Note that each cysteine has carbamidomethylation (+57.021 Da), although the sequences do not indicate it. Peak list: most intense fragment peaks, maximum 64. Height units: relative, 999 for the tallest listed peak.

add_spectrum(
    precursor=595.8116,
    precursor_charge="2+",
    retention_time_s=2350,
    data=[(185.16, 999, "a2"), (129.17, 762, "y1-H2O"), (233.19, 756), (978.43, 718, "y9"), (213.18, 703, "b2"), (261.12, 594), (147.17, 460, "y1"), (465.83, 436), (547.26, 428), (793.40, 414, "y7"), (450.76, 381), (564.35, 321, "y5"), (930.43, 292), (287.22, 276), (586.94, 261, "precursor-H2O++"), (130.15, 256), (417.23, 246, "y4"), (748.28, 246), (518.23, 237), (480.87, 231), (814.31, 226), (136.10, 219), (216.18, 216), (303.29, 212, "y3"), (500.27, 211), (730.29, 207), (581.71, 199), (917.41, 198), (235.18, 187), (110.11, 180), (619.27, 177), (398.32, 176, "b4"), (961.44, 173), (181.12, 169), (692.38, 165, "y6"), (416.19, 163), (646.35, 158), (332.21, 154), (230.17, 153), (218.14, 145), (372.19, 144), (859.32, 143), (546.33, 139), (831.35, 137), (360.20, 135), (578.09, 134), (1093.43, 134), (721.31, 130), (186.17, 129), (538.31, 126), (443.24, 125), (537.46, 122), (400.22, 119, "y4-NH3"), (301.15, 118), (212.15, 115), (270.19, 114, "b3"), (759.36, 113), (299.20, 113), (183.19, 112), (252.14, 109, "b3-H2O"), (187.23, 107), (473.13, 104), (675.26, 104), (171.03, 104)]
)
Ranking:
#1 (+26.02)-VSGQTQFNGVK: 0.80

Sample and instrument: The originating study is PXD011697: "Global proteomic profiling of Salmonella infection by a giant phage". The sample material stems from Salmonella phage SPN3US. Recorded for this sample: material: cells; medium: M9CA medium with glucose. Protease used: trypsin. MS instrument: Orbitrap Fusion Lumos. Fragment masses are of low resolution, good to about 0.5 m/z.